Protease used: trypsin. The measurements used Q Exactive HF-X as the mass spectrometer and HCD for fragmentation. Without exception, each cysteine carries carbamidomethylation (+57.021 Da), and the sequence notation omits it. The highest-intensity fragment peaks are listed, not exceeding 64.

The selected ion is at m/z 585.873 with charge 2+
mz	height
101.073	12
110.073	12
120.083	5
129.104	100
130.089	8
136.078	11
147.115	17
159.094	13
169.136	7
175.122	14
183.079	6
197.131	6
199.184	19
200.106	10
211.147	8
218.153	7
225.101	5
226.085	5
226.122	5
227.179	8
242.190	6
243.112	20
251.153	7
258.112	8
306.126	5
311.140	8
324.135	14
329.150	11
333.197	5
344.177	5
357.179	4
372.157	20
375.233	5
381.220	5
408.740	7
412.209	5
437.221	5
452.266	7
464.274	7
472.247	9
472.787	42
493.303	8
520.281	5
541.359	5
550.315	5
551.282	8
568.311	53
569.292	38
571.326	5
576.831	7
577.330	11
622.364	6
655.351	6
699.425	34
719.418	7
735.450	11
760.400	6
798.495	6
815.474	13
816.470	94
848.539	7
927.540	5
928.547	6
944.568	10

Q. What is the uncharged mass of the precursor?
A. It comes to 1169.731 Da, via (m/z − 1.00728) × 2.

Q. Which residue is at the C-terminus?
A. R, arginine.

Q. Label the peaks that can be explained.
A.
y1 +R: 175.122
y7: 719.418
y8 +P: 816.470
y8++: 408.740
y9 +K: 944.568
y9++: 472.787
b2 +LI: 227.179
y9-NH3: 927.540
y9-NH3++: 464.274
a2: 199.184
y9-NH3 isotope: 928.547

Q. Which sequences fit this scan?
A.
- LIKPSGISVTR [99%]

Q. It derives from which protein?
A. Recombination protein RecR (recR, A0A1D2KF78, Brochothrix thermosphacta), residues 159 to 169.

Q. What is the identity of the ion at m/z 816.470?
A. m/z 816.470 is labelled y8, which refers to the last 8 residues (PSGISVTR), charge 1+.

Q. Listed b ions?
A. b2.